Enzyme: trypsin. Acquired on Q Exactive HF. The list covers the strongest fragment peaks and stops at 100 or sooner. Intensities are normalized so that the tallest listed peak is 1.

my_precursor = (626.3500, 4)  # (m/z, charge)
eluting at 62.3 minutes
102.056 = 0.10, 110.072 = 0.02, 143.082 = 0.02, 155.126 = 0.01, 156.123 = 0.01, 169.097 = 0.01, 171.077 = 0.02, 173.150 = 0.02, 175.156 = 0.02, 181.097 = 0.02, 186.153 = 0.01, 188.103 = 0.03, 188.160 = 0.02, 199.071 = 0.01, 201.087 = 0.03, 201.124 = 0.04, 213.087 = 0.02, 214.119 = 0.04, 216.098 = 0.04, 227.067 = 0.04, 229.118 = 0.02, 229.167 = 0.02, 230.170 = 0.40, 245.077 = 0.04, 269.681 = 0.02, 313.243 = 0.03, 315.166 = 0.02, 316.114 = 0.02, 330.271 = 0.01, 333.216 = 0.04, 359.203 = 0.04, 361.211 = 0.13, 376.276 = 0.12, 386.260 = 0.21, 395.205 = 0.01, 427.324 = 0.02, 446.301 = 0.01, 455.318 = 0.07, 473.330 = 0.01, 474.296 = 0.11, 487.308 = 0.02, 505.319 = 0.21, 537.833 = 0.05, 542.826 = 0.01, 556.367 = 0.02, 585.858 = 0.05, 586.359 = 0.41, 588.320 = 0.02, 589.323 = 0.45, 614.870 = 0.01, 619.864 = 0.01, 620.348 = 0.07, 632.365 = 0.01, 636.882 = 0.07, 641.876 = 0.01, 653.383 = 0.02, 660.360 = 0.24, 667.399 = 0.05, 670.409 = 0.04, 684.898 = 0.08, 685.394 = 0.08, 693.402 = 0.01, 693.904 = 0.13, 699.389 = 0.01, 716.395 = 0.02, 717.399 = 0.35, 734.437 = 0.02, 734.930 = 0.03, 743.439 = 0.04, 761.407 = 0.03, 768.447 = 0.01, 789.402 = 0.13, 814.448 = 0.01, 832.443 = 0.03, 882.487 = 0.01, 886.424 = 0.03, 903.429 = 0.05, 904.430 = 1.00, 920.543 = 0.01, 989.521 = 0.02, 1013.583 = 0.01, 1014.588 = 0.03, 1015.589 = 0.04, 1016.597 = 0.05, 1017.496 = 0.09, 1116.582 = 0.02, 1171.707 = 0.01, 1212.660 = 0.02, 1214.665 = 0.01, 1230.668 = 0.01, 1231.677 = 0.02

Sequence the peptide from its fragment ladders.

The precursor has m/z 626.3500 and charge 4+, which gives a neutral mass of 2501.371 Da.

y series, C-terminal end first, starting from the mass of water plus a proton (19.018):
y1 376.276: +357.258 = K(+229.16)
y2 505.319: +129.043 = E
y3 620.348: +115.029 = D
y4 717.399: +97.051 = P
y6 1171.707: +454.308 = a gap that fits K(+229.16) + P (order open)
The whole peptide (MH+) lies 1330.67 above the last y ion, matching an open gap

b series, N-terminal residue first, counted from a proton (1.007):
b1 361.211: +360.204 = M with the terminal +229.16
b2 474.296: +113.085 = L/I
b3 589.323: +115.027 = D
b4 660.360: +71.037 = A
b5 789.402: +129.042 = E
b6 904.430: +115.028 = D
b8 1116.582: +212.152 = a gap that fits L/I + V (order open)

Joining the ladders at b 1116.582 and y 1171.707: 215.10 = a gap that fits N + T, or Q + S (order open)

That gives [TMT6plex]-MLDAED<212.152><215.10><454.308>PDEK[TMT6plex]; these steps do not settle the rest. Mass does not tell L from I, so L stands for either.

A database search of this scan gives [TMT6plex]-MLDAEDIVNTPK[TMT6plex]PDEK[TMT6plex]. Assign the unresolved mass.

IV weighs 212.152, for the gap of 212.152.
NT weighs 215.091, for the gap of 215.10.
PK[TMT6plex] weighs 454.311, for the gap of 454.308.
Total: 2501.366 Da calculated, 2501.371 Da from the precursor.

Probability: 0.99
What each peak is:
| m/z | ion |
|---|---|
| 904.430 | b6+ |
| 589.323 | b3+ |
| 586.359 | y6++ |
| 230.170 | intact tag |
| 717.399 | y4+ |
| 660.360 | b4+ |
| 505.319 | y2+ |
| 789.402 | b5+ |
| 361.211 | b1+ |
| 693.904 | y8++ |
| 376.276 | y1+ |
| 474.296 | b2+ |
| 102.056 | imm(E) |
| 685.394 | y8-NH3++ |
| 684.898 | y8-H2O++ |
| 455.318 | internal PK[TMT6plex] |
| 636.882 | y7++ |
| 620.348 | y3+ |
| 537.833 | y5++ |
| 667.399 | internal PK[TMT6plex]PD |
| 743.439 | y9++ |
| 201.124 | internal LD-CO |
| 359.203 | y4++ |
| 245.077 | internal ED |
| 216.098 | internal NT |
| 227.067 | internal ED-H2O |
| 670.409 | internal NTPK[TMT6plex] |
| 214.119 | internal VN |
| 333.216 | a1+ |
| 761.407 | a5+ |
| 886.424 | b6-H2O+ |
| 734.930 | y9-NH3++ |
| 201.087 | internal AE |
| 188.103 | internal NT-CO |
| 316.114 | internal DAE |
| 427.324 | internal PK[TMT6plex]-CO |
| 229.118 | internal LD |
| 734.437 | y9-H2O++ |
| 315.166 | internal VNT |
| 556.367 | internal TPK[TMT6plex] |
| 1116.582 | b8+ |
| 213.087 | internal PD |
| 487.308 | y2-H2O+ |
| 446.301 | a2+ |
| 699.389 | y4-H2O+ |
| 1171.707 | y6+ |
| 632.365 | a4+ |